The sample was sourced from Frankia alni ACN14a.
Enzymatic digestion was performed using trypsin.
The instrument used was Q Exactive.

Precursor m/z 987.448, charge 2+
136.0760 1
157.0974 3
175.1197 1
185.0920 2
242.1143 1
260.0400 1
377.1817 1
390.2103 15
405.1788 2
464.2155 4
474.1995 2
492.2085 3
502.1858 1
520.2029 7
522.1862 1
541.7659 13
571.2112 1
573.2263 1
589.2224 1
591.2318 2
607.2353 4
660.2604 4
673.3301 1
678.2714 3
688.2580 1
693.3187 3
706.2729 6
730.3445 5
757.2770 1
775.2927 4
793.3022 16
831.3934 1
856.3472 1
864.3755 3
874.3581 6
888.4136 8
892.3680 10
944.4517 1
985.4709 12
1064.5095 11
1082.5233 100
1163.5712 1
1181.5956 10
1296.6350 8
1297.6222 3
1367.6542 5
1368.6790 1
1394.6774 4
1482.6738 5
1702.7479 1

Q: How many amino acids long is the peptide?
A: 21 residues in total.

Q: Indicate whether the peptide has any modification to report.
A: None.

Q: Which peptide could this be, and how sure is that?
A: SPSGYDADVPPGTGPADTGGR (0.99)

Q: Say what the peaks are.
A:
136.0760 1 Imm-Y
157.0974 3 a2
175.1197 1 y1
185.0920 2 b2
242.1143 1 internal PSG
260.0400 1 unassigned
377.1817 1 unassigned
390.2103 15 y4
405.1788 2 internal PSGY
464.2155 4 a5
474.1995 2 b5-H2O
492.2085 3 b5
502.1858 1 unassigned
520.2029 7 internal PSGYD
522.1862 1 unassigned
541.7659 13 y12^2+
571.2112 1 unassigned
573.2263 1 unassigned
589.2224 1 b6-H2O
591.2318 2 unassigned
607.2353 4 b6
660.2604 4 b7-H2O
673.3301 1 y7
678.2714 3 b7
688.2580 1 unassigned
693.3187 3 unassigned
706.2729 6 unassigned
730.3445 5 y8
757.2770 1 unassigned
775.2927 4 b8-H2O
793.3022 16 b8
831.3934 1 y9
856.3472 1 unassigned
864.3755 3 a9
874.3581 6 b9-H2O
888.4136 8 y10
892.3680 10 b9
944.4517 1 unassigned
985.4709 12 y11
1064.5095 11 y12-H2O
1082.5233 100 y12
1163.5712 1 y13-H2O
1181.5956 10 y13
1296.6350 8 y14
1297.6222 3 unassigned
1367.6542 5 y15
1368.6790 1 unassigned
1394.6774 4 unassigned
1482.6738 5 y16
1702.7479 1 y18

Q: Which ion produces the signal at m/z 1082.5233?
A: m/z 1082.5233, ion y12, the last 12 residues (PPGTGPADTGGR), charge 1+.

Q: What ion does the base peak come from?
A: Peak at m/z 1082.5233, assigned y12: the last 12 residues (PPGTGPADTGGR), charge 1+.

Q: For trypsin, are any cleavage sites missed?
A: No missed cleavages.